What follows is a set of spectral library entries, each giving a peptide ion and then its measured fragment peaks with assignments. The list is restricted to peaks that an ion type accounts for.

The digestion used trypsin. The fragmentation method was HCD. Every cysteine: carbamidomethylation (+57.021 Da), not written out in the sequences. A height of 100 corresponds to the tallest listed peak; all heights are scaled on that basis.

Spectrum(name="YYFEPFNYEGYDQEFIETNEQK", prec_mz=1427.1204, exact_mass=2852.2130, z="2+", mass_to_charge=[327.135, 299.139, 748.350, 1601.712, 359.172, 619.306, 1600.718, 1893.828, 277.118, 861.434, 518.258, 474.203, 1730.768, 275.171, 1381.636, 1380.639, 245.129, 1008.498, 522.234, 1266.602, 1729.764, 1892.834, 651.275, 1265.606, 1137.532, 731.331, 258.146, 603.245, 217.134, 374.173, 283.147, 962.424, 311.140, 961.420], i=[100, 95, 91, 72, 51, 50, 49, 41, 38, 36, 34, 32, 29, 27, 25, 24, 24, 23, 23, 22, 21, 20, 20, 19, 17, 15, 15, 14, 13, 13, 12, 11, 10, 10], ion=["b2", "a2", "y6", "y13+i", "PFN internal", "y5", "y13", "y15+i", "FE internal", "y7", "y4", "b3", "y14+i", "y2", "y11+i", "y11", "PF internal", "y8", "PFNY internal", "y10+i", "y14", "y15", "PFNYE internal", "y10", "y9", "y6-17", "y2-17", "b4", "PF-28 internal", "FEP internal", "YF-28 internal", "b7+i", "YF internal", "b7"])
Conf.: 99%

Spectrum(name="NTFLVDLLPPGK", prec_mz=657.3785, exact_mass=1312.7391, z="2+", mass_to_charge=[398.241, 147.113, 216.098, 345.153, 301.188, 186.123, 739.442, 476.254, 188.104, 363.168], i=[100, 47, 30, 16, 15, 13, 13, 12, 10, 10], ion=["y4", "y1", "b2", "b3-18", "y3", "y2-18", "y7", "b4", "a2", "b3"])
Conf.: 99%

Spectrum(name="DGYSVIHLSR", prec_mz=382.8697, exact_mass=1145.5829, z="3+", mass_to_charge=[136.076, 512.296, 625.380, 256.651, 406.243, 145.061, 313.192, 811.482, 173.056, 262.152, 175.119, 362.730, 724.441, 516.290], i=[100, 31, 24, 21, 19, 15, 13, 11, 9, 8, 6, 4, 4, 4], ion=["immonium Y", "y4", "y5", "y4^2", "y7^2", "a2", "y5^2", "y7", "b2", "y2", "y1", "y6^2", "y6", "y9^2"])
Conf.: 99%

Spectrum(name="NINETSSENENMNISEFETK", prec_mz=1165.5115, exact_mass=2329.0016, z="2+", mass_to_charge=[740.349, 200.140, 228.135, 1758.754, 524.276, 1212.566, 244.093, 1455.641, 967.481, 1671.722, 248.160, 853.430, 471.225, 653.319, 1859.822, 1098.526, 342.179, 359.195, 1584.701, 1341.609, 226.084, 345.142, 1988.854, 377.203, 327.130, 635.302, 1741.762, 722.336, 454.195, 216.098, 2102.882, 950.448, 572.270, 949.472], i=[100, 74, 57, 49, 47, 46, 44, 43, 39, 36, 31, 30, 28, 28, 27, 25, 23, 19, 19, 18, 16, 16, 14, 13, 12, 11, 11, 10, 10, 10, 9, 9, 9, 8], ion=["y6", "a2", "b2", "y15", "y4", "y10", "NE internal", "y12", "y8", "y14", "y2", "y7", "b4", "y5", "y16", "y9", "b3", "y3-18", "y13", "y11", "NE-18 internal", "NET internal", "y17", "y3", "NET-18 internal", "y5-18", "y15-17", "y6-18", "b4-17", "NE-28 internal", "y18", "y8-17", "b5", "y8-18"])
Conf.: 99%